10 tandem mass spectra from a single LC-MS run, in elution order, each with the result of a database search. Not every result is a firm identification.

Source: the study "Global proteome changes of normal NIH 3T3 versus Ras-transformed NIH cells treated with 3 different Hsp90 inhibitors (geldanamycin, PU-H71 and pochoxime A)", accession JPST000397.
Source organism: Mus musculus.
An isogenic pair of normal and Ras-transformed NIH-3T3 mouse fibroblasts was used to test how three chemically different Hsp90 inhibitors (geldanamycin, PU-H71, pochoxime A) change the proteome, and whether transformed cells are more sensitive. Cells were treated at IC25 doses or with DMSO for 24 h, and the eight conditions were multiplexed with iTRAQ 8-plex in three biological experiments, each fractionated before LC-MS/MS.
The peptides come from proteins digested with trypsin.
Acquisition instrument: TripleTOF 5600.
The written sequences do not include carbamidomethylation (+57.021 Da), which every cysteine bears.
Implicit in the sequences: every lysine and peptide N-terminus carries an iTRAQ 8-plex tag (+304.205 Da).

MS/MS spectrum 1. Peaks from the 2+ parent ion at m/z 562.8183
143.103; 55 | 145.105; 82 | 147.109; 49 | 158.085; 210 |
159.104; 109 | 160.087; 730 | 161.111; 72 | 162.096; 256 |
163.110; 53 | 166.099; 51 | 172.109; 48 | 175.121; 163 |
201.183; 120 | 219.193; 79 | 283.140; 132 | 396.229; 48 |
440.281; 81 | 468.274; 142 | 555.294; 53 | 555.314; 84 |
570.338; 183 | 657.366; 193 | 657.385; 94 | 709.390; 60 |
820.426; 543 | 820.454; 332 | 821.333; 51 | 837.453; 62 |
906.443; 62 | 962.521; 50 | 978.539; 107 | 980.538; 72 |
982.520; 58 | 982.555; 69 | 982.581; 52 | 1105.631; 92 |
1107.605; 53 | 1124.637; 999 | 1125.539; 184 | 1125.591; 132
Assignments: 175.12: y1; 396.23: int(PGQL); 440.28: a1; 468.27: b1; 555.31: b2; 570.34: y5; 657.37: y6; 709.39: b4; 820.43: b5-NH3; 837.45: b5
Possible sequences:
1) YSPGQLR: 95%
Bond coverage: 5 of 6

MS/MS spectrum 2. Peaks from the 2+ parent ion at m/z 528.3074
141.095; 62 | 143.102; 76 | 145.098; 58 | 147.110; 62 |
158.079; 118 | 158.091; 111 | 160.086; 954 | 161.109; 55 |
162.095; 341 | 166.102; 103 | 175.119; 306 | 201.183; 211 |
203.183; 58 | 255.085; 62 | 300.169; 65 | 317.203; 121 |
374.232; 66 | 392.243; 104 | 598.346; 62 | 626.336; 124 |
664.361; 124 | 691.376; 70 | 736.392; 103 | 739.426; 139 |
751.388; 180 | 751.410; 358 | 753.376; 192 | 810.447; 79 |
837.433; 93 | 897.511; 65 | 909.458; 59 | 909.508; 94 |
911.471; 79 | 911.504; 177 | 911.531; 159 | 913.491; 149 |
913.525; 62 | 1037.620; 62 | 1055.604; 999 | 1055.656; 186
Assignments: 158.09: y1-NH3; 175.12: y1; 300.17: y3-NH3; 392.24: b1; 598.35: a3; 626.34: b3; 739.43: b4
Possible sequences:
1) SSFLAAR: 90%
Bond coverage: 4 of 6

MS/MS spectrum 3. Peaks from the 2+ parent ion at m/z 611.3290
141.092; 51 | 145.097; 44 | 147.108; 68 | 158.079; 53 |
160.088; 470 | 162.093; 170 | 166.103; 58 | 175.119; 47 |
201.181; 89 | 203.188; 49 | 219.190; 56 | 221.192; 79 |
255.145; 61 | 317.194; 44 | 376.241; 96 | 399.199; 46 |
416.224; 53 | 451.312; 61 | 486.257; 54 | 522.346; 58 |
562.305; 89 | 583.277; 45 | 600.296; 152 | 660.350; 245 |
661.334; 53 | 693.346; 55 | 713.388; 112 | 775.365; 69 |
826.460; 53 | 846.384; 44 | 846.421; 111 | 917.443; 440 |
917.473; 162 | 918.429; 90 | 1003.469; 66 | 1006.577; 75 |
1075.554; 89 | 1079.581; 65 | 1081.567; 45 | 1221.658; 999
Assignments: 175.12: y1; 255.15: y2-NH3; 399.20: y4-NH3; 416.22: y4; 562.31: b3; 660.35: y6; 693.35: b4; 775.37: y7; 846.42: y8; 1221.66: p
Possible sequences:
1) AADMLSGPR: 99%
Bond coverage: 6 of 8

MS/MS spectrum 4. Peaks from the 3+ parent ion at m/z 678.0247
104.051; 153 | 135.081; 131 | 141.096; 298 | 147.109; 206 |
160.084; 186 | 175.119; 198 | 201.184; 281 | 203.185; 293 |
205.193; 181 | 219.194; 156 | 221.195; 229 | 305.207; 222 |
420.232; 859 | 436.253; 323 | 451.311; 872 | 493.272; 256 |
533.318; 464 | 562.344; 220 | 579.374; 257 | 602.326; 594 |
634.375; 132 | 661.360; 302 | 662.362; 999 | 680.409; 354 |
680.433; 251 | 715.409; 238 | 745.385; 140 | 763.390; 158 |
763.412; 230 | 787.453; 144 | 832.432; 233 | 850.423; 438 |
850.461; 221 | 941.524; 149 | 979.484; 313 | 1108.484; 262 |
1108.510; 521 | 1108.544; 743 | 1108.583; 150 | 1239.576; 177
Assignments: 104.05: immonium M; 420.23: b1; 451.31: y1; 533.32: b2; 562.34: y2-NH3; 579.37: y2; 634.38: a3; 662.36: b3; 680.43: y3; 763.41: b4; 832.43: b5-H2O; 850.46: b5; 979.48: b6; 1108.54: b7; 1239.58: b8
Possible sequences:
1) DIETSEEMLTQK: 99%
Bond coverage: 11 of 11

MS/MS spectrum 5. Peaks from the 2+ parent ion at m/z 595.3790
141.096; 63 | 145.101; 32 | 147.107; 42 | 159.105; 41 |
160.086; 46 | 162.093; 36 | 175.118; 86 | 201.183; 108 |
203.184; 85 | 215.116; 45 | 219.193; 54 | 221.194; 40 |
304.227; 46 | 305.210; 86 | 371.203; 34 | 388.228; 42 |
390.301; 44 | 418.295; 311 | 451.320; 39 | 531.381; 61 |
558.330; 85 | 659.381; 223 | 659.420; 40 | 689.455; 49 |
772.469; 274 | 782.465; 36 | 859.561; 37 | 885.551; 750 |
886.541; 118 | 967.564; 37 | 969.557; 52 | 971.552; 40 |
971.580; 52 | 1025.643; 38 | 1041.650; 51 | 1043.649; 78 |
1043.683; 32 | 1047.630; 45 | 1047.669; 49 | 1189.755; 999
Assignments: 175.12: y1; 215.12: y2-NH3; 305.21: intact tag; 371.20: y4-NH3; 388.23: y4; 390.30: a1; 418.30: b1; 531.38: b2; 558.33: y6; 659.38: y7; 689.46: b4; 772.47: y8; 859.56: b6; 1189.76: p
Possible sequences:
1) LITGLGVGR: 99%
Bond coverage: 7 of 8

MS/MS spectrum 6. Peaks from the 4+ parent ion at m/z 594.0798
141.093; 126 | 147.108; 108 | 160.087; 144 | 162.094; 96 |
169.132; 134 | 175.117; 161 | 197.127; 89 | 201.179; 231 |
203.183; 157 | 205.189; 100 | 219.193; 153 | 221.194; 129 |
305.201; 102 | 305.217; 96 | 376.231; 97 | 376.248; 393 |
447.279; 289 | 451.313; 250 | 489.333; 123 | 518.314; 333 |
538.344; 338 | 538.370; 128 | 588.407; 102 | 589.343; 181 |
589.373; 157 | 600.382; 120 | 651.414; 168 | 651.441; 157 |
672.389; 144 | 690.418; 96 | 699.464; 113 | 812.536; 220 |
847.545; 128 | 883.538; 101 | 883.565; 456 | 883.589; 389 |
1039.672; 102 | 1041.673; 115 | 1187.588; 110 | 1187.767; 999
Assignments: 376.25: b1; 447.28: b2; 451.31: y1; 518.31: b3; 538.34: y2; 589.34: b4; 651.44: y3; 672.39: b5-H2O; 690.42: b5; 847.55: y5
Possible sequences:
1) AAAATETSSVFADPVISK: 90%
Bond coverage: 9 of 17

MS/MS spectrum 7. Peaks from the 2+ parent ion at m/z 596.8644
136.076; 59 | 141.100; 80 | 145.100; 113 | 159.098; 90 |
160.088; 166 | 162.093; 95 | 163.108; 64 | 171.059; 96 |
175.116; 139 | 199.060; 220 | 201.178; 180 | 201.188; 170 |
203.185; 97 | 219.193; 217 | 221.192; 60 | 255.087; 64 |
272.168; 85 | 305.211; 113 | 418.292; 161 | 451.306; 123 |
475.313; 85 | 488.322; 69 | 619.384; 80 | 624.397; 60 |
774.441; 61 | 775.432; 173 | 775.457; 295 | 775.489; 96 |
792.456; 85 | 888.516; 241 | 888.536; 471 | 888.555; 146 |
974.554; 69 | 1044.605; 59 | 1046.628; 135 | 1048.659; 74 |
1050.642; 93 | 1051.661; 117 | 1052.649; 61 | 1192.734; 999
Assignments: 175.12: y1; 305.21: intact tag; 418.29: b1; 475.31: b2; 488.32: y4; 774.44: b5-H2O; 775.46: y7; 792.46: b5; 1192.73: p
Possible sequences:
1) IGVMSLIR: 80%
2) ITWSIIR: 10%

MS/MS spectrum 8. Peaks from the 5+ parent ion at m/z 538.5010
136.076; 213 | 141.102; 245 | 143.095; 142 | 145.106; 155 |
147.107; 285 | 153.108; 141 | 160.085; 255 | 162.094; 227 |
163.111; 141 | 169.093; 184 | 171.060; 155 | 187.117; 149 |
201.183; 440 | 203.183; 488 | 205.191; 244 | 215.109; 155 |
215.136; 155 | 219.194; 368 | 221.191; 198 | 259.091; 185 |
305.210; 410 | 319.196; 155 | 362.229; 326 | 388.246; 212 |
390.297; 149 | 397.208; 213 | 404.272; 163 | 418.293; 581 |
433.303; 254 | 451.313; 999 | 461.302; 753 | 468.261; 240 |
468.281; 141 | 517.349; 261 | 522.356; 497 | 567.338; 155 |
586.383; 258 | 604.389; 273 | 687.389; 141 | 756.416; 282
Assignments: 305.21: intact tag; 362.23: b1; 433.30: a2; 451.31: y1; 461.30: b2; 522.36: y2; 687.39: b4; 756.42: b5-H2O
Possible sequences:
1) GVPESLASGEGAGAGLPALDLAK: 60%

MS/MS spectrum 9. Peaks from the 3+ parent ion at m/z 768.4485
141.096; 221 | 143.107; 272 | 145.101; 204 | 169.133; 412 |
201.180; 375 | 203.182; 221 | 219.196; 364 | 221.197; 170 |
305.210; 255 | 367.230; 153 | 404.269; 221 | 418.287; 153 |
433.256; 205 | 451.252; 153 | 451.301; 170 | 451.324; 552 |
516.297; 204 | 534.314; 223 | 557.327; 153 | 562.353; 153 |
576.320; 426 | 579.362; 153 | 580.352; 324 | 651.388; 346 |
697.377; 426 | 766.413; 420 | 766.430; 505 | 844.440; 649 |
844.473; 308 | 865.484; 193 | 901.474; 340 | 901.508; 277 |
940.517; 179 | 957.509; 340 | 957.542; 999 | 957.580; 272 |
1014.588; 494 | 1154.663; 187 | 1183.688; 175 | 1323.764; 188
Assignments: 451.32: y1; 562.35: y2-NH3; 576.32: b3; 901.51: b6; 1014.59: b7
Possible sequences:
1) VGDPLDLVALAEQVQK: 90%
Bond coverage: 4 of 15

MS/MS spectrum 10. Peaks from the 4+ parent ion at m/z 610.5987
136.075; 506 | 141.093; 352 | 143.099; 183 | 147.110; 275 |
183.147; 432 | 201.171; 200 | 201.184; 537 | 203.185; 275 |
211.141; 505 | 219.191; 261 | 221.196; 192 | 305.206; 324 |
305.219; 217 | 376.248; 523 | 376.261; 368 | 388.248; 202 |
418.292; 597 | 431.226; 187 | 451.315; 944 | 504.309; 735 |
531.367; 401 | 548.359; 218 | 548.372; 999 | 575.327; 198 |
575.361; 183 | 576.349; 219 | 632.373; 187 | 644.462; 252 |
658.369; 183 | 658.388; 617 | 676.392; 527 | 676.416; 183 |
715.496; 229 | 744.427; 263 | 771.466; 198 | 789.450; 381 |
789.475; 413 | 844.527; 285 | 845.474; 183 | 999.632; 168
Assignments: 136.08: immonium Y; 376.25: b1; 451.32: y1; 504.31: b2; 548.37: y2; 658.39: b4-H2O; 676.39: b4; 771.47: b5-H2O; 789.48: b5; 999.63: b7
Possible sequences:
1) AQATIPLLGYVVDDMPK: 90%
Bond coverage: 7 of 16